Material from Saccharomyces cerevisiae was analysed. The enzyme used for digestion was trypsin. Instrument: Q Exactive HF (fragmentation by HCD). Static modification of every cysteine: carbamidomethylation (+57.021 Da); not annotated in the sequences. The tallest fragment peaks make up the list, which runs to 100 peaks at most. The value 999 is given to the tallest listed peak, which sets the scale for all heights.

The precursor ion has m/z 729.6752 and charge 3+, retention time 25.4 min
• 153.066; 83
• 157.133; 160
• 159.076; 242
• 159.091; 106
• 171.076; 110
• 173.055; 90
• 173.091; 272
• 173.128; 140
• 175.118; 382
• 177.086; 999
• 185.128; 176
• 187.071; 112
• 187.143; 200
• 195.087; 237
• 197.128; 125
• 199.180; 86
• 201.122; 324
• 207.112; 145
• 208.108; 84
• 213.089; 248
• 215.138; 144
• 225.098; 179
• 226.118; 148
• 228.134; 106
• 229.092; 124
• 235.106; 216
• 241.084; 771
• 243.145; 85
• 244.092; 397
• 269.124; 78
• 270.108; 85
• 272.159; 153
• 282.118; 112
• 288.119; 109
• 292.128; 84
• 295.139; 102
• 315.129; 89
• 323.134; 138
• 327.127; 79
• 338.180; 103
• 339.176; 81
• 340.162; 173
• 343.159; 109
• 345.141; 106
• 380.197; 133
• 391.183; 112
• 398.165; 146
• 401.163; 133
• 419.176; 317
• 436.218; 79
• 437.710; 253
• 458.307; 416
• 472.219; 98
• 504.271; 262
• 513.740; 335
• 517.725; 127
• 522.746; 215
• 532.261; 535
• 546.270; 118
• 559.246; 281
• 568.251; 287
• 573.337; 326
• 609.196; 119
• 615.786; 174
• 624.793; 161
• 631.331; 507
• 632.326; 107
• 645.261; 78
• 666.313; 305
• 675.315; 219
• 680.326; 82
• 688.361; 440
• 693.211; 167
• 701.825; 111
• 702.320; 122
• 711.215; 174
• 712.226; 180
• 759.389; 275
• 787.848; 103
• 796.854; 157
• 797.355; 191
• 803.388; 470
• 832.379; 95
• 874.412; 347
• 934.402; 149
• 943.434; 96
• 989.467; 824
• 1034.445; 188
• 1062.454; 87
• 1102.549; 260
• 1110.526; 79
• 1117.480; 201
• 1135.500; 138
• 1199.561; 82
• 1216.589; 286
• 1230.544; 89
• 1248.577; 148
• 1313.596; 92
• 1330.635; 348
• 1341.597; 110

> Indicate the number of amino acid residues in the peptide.
A total of 21 residues.

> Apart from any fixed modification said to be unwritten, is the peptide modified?
No, there is none to report.

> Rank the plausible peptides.
GHSHIVQDCTLTADGAYALSA 0.99

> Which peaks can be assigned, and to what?
y2-H2O+: 159.076
y2+: 177.086
b2+: 195.087
int. ADG: 244.092
int. TAD-H2O: 270.108
y3-H2O+: 272.159
b3+: 282.118
int. TAD: 288.119
int. GAY: 292.128
int. ADGA: 315.129
int. SHI: 338.180
int. VQD: 343.159
int. TADG: 345.141
b7++: 380.197
a4+: 391.183
b4-H2O+: 401.163
b4+: 419.176
b8++: 437.710
b9++: 517.725
b5+: 532.261
b10-H2O++: 559.246
b10++: 568.251
b11-H2O++: 615.786
b11++: 624.793
b6+: 631.331
b12-H2O++: 666.313
b12++: 675.315
b13-H2O++: 701.825
b13-NH3++: 702.320
b7+: 759.389
b15-H2O++: 787.848
b15++: 796.854
b15++ iso1: 797.355
b16++: 832.379
b8+: 874.412
b9+: 1034.445
b10-H2O+: 1117.480
b10+: 1135.500
b11+: 1248.577
y13+: 1313.596

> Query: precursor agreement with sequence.
Using the theoretical m/z of 729.6760, one obtains an error of -1.1 ppm.